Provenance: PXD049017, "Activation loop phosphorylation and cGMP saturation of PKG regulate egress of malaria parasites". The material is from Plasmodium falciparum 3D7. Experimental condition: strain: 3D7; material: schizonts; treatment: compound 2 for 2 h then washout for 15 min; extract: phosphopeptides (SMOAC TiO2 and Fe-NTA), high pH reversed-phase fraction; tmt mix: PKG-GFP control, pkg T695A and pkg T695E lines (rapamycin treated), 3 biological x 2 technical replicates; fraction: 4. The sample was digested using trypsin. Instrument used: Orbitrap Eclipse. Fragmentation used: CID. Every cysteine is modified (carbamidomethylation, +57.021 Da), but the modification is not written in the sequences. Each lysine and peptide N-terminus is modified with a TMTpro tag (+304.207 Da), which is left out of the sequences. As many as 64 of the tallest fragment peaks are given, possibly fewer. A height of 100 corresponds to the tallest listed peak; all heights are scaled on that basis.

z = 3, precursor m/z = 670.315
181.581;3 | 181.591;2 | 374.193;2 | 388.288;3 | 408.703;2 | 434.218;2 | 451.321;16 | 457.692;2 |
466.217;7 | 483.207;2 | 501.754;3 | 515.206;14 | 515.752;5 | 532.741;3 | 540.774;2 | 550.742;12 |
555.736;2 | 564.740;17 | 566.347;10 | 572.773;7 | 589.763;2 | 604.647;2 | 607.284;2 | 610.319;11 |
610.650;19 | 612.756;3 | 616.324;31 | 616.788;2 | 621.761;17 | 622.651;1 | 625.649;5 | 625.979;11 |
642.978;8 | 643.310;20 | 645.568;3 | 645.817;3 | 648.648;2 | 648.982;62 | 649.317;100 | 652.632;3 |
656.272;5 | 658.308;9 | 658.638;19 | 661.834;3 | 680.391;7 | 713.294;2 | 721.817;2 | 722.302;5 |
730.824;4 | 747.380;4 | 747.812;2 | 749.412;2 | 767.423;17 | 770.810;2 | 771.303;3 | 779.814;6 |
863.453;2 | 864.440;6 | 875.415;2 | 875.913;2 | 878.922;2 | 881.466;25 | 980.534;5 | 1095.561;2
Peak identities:
ion	m/z
precursor-CH4SO+++ isotope	649.317
precursor-CH4SO+++	648.982
y5	881.466
b8++	621.761
b7++	564.740
y4	767.423
y1	451.321
b6++	515.206
b3	610.319
y2	566.347
b6-H3PO4++	466.217
y3	680.391
b8-H3PO4++	572.773
b11++	779.814
y5-NH3	864.440
b10++	722.302
b9-H2O++	656.272
y6	980.534
b7-H3PO4++	515.752
b11-H3PO4++	730.824
b4	747.380
b8-H2O++	612.756
b11-NH3++	771.303
y4-H2O	749.412
b10-H2O++	713.294
b4++	374.193
y5-H2O	863.453
b5-H3PO4++	408.703
b5++	457.692
y7	1095.561
b11-H2O++	770.810
b7-H2O++	555.736
Peptide: M[Oxidation]GTHS[Phospho]DVNSNDK
Probability correct: 0.99
Alternative assignments: nothing close
Chemical formula: C66[13C]14H132N19[15N]4O32PS
Calculated mass: 2007.9218 Da
Matched intensity: 67%
Bond coverage: 9 of 11
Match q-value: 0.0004
Protein: Chromatin remodeling protein (PF3D7_1104200, Q8IIW0)
Residues: 1051-1062
Measured neutral mass: 2007.923 Da
Order not fixed by the main ion series: M1-T3